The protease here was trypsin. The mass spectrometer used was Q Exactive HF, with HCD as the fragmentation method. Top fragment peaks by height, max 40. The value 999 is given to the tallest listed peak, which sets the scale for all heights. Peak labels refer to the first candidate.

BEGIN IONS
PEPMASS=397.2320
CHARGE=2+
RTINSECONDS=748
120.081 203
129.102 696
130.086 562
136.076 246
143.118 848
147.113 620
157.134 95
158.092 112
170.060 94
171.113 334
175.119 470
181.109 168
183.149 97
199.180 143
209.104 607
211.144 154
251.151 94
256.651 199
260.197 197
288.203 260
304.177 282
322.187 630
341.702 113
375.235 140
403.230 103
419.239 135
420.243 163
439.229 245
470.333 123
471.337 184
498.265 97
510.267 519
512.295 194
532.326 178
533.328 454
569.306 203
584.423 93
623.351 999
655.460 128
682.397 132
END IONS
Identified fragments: 136.076 is imm Y, 143.118 is a2, 158.092 is y1-17, 171.113 is b2, 175.119 is y1, 439.229 is y3, 510.267 is y4, 623.351 is y5
Sequence: AVLATYR (confidence 95%)
PTMs: none
Formula: C36H60N10O10
Precursor error: +0.1 ppm
Backbone bonds with an ion: 4 of 6
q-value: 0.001
Neutral mass: 792.449 Da
Another precursor seems to contribute: HAIPIIK (2+, m/z 396.26): 147.113 is y1, 209.104 is b2, 260.197 is y2, 322.187 is b3, 419.239 is b4, 470.333 is y4, 532.326 is b5